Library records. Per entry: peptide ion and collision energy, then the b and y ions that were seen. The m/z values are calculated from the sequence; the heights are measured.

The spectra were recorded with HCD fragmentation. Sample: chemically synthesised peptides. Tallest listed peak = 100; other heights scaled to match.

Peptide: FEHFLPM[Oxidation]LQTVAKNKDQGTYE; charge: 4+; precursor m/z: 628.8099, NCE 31
BEGIN PEAKS
148.060,100 "y(1)"
277.118,5 "b(2)"
311.124,47 "y(2)"
337.668,4 "b(5)^2"
386.195,71 "b(6)^2"
412.171,2 "y(3)"
414.177,34 "b(3)"
459.713,54 "b(7)^2"
516.255,14 "b(8)^2"
541.759,5 "y(9)^2"
561.246,36 "b(4)"
577.278,12 "y(10)^2"
580.284,5 "b(9)^2"
597.251,5 "y(5)"
613.637,19 "y(16)^3"
626.812,11 "y(11)^2"
630.808,8 "b(10)^2"
639.329,2 "b(16)^3"
651.331,2 "y(17)^3"
674.330,71 "b(5)"
677.336,45 "y(12)^2"
741.365,22 "y(13)^2"
746.040,2 "y(19)^3"
771.382,8 "b(6)"
779.908,2 "b(13)^2"
797.907,26 "y(14)^2"
840.373,3 "y(7)"
871.425,5 "y(15)^2"
918.418,27 "b(7)"
919.951,5 "y(16)^2"
954.416,7 "y(8)"
1031.502,8 "b(8)"
1082.511,3 "y(9)"
1153.548,6 "y(10)"
END PEAKS

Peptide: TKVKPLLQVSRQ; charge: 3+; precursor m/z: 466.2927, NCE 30
BEGIN PEAKS
147.076,42 "y(1)"
230.150,36 "b(2)"
245.143,3 "y(4)^2"
303.178,4 "y(2)"
329.218,18 "b(3)"
334.229,3 "b(6)^2"
365.714,3 "y(6)^2"
390.210,65 "y(3)"
390.771,12 "b(7)^2"
454.800,10 "b(8)^2"
457.313,5 "b(4)"
470.782,57 "y(8)^2"
489.278,100 "y(4)"
534.830,31 "y(9)^2"
584.364,45 "y(10)^2"
617.337,79 "y(5)"
648.411,8 "y(11)^2"
667.450,13 "b(6)"
730.421,25 "y(6)"
780.534,9 "b(7)"
843.505,7 "y(7)"
908.593,6 "b(8)"
940.557,62 "y(8)"
END PEAKS

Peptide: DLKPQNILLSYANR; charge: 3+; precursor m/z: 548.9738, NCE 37
BEGIN PEAKS
175.119,17 "y(1)"
229.118,9 "b(2)"
262.135,1 "y(4)^2"
289.162,5 "y(2)"
291.666,2 "b(5)^2"
348.687,9 "b(6)^2"
357.213,1 "b(3)"
360.199,23 "y(3)"
405.229,3 "b(7)^2"
523.262,30 "y(4)"
582.325,15 "b(5)"
610.294,95 "y(5)"
696.367,58 "b(6)"
708.902,1 "y(12)^2"
723.378,100 "y(6)"
765.444,1 "y(13)^2"
809.452,26 "b(7)"
836.462,41 "y(7)"
922.536,9 "b(8)"
949.547,2 "y(8)"
1063.589,2 "y(9)"
END PEAKS

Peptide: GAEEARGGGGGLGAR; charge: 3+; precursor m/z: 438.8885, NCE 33
BEGIN PEAKS
129.066,19 "b(2)"
175.119,9 "y(1)"
208.634,1 "y(4)^2"
246.156,1 "y(2)"
258.108,2 "b(3)"
303.178,22 "y(3)"
416.262,4 "y(4)"
429.239,6 "y(10)^2"
464.757,55 "y(11)^2"
473.283,3 "y(5)"
529.279,69 "y(12)^2"
587.326,4 "y(7)"
593.800,100 "y(13)^2"
629.318,1 "y(14)^2"
644.347,3 "y(8)"
701.369,14 "y(9)"
899.397,1 "b(11)"
1012.481,1 "b(12)"
END PEAKS

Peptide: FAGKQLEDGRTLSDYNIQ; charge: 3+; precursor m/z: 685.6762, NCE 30
BEGIN PEAKS
147.076,100 "y(1)"
219.113,6 "b(2)"
260.160,17 "y(2)"
276.134,2 "b(3)"
404.229,5 "b(4)"
532.288,8 "b(5)"
602.309,2 "b(11)^2"
645.372,7 "b(6)"
658.852,5 "b(12)^2"
702.367,5 "b(13)^2"
759.881,39 "b(14)^2"
774.414,2 "b(7)"
841.413,16 "b(15)^2"
889.441,9 "b(8)"
898.434,53 "b(16)^2"
946.463,3 "b(9)"
954.976,7 "b(17)^2"
1316.696,1 "b(12)"
END PEAKS

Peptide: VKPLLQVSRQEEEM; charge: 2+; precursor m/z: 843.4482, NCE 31
BEGIN PEAKS
150.058,5 "y(1)"
228.171,24 "b(2)"
279.101,3 "y(2)"
325.223,2 "b(3)"
408.144,3 "y(3)"
639.880,2 "b(11)^2"
679.450,3 "b(6)"
704.401,7 "b(12)^2"
729.867,68 "y(12)^2"
768.923,14 "b(13)^2"
793.914,26 "y(13)^2"
821.346,7 "y(6)"
908.378,28 "y(7)"
1007.446,23 "y(8)"
1135.505,37 "y(9)"
1149.710,2 "b(10)"
1248.589,34 "y(10)"
1278.753,3 "b(11)"
1361.673,12 "y(11)"
1407.795,2 "b(12)"
1458.726,100 "y(12)"
END PEAKS

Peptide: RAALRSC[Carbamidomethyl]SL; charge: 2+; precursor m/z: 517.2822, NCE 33
BEGIN PEAKS
132.102,24 "y(1)"
219.134,38 "y(2)"
228.146,7 "b(2)"
284.688,35 "b(5)^2"
299.183,9 "b(3)"
328.204,21 "b(6)^2"
379.165,6 "y(3)"
408.219,17 "b(7)^2"
412.267,21 "b(4)"
451.735,31 "b(8)^2"
466.197,4 "y(4)"
622.298,6 "y(5)"
655.400,6 "b(6)"
735.382,14 "y(6)"
806.419,49 "y(7)"
877.456,100 "y(8)"
END PEAKS

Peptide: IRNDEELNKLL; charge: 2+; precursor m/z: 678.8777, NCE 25
BEGIN PEAKS
245.186,9 "y(2)"
373.281,6 "y(3)"
487.324,3 "y(4)"
499.262,4 "b(4)"
556.788,23 "b(9)^2"
613.330,100 "b(10)^2"
622.336,6 "y(10)^2"
628.305,3 "b(5)"
757.348,11 "b(6)"
858.493,2 "y(7)"
870.432,21 "b(7)"
984.474,27 "b(8)"
1112.569,21 "b(9)"
END PEAKS

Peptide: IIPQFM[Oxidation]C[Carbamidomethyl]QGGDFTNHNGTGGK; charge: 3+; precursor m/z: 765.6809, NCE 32
BEGIN PEAKS
147.113,65 "y(1)"
204.134,32 "y(2)"
227.175,62 "b(2)"
261.156,43 "y(3)"
335.667,30 "y(7)^2"
362.203,14 "y(4)"
419.225,41 "y(5)"
443.212,24 "y(9)^2"
516.747,62 "y(10)^2"
533.268,68 "y(6)"
602.771,16 "y(12)^2"
631.281,38 "y(13)^2"
670.327,51 "y(7)"
775.326,54 "y(15)^2"
784.370,49 "y(8)"
848.844,27 "y(16)^2"
885.417,43 "y(9)"
922.378,84 "y(17)^2"
986.407,27 "y(18)^2"
1032.486,38 "y(10)"
1034.934,100 "y(19)^2"
1147.513,24 "y(11)"
1261.556,65 "y(13)"
1549.645,24 "y(15)"
END PEAKS

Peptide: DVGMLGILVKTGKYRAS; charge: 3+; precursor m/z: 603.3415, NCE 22
BEGIN PEAKS
215.103,23 "b(2)"
272.124,15 "b(3)"
403.165,8 "b(4)"
646.888,38 "y(12)^2"
703.430,31 "y(13)^2"
797.461,100 "y(15)^2"
END PEAKS

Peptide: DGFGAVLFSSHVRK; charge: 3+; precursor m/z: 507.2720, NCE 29
BEGIN PEAKS
147.113,1 "y(1)"
173.056,7 "b(2)"
303.214,3 "y(2)"
320.124,5 "b(3)"
357.206,3 "y(6)^2"
377.146,2 "b(4)"
402.282,3 "y(3)"
430.741,13 "y(7)^2"
448.183,1 "b(5)"
487.283,29 "y(8)^2"
536.817,29 "y(9)^2"
539.341,4 "y(4)"
572.335,18 "y(10)^2"
600.846,100 "y(11)^2"
626.373,6 "y(5)"
674.380,15 "y(12)^2"
702.891,2 "y(13)^2"
713.405,18 "y(6)"
860.474,23 "y(7)"
973.558,10 "y(8)"
1072.626,1 "y(9)"
END PEAKS

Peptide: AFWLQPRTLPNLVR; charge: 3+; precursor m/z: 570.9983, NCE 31
BEGIN PEAKS
175.119,3 "y(1)"
219.113,7 "b(2)"
299.687,2 "y(5)^2"
405.192,4 "b(3)"
533.330,21 "y(9)^2"
597.359,22 "y(10)^2"
598.367,10 "y(5)"
653.901,53 "y(11)^2"
746.941,100 "y(12)^2"
820.475,4 "y(13)^2"
END PEAKS

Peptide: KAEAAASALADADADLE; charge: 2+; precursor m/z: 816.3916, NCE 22
BEGIN PEAKS
148.060,9 "y(1)"
200.139,1 "b(2)"
261.145,36 "y(2)"
329.182,4 "b(3)"
376.171,10 "y(3)"
400.219,5 "b(4)"
407.227,2 "b(9)^2"
442.745,3 "b(10)^2"
447.209,6 "y(4)"
471.256,10 "b(5)"
500.259,8 "b(11)^2"
535.777,10 "b(12)^2"
542.293,17 "b(6)"
562.235,5 "y(5)"
593.291,24 "b(13)^2"
628.810,13 "b(14)^2"
629.325,14 "b(7)"
633.273,5 "y(6)"
686.323,100 "b(15)^2"
700.362,18 "b(8)"
742.865,26 "b(16)^2"
748.300,8 "y(7)"
813.446,34 "b(9)"
819.337,14 "y(8)"
884.484,27 "b(10)"
932.421,7 "y(9)"
999.511,12 "b(11)"
1003.458,3 "y(10)"
1070.548,12 "b(12)"
1090.490,4 "y(11)"
1161.527,2 "y(12)"
1185.575,8 "b(13)"
1256.612,12 "b(14)"
1371.639,31 "b(15)"
1484.723,2 "b(16)"
END PEAKS